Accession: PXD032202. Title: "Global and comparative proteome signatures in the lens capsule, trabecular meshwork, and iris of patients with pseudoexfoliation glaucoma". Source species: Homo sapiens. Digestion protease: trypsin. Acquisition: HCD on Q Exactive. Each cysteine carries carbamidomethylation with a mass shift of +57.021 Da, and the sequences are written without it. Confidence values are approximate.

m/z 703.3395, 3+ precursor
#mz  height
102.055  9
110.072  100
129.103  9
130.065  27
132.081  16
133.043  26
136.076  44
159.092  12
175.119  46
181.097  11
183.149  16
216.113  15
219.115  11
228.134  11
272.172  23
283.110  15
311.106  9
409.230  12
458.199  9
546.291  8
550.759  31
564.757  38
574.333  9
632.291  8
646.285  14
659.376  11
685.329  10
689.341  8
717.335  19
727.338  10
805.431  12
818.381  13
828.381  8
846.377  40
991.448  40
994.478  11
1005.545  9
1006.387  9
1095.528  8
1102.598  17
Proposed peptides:
1) RCELSAECPSLTDSLLEK (prob. 90%)
Modified residues: only the fixed ones
Elemental formula: C86H146N24O33S2
Theoretical neutral mass: 2106.9926 Da
Mass error: +2.0 ppm
Explained intensity: 21%
Bond coverage: 5 of 17
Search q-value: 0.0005
Taxon: Homo sapiens
Fragment ions: {"y7": 805.431, "y9 +SL": 1005.545, "y10 +P": 1102.598, "b6": 717.335, "b7 +E": 846.377, "y1-H2O": 129.103, "a6": 689.341, "a7": 818.381, "imm E": 102.055, "imm C(cam)": 133.043}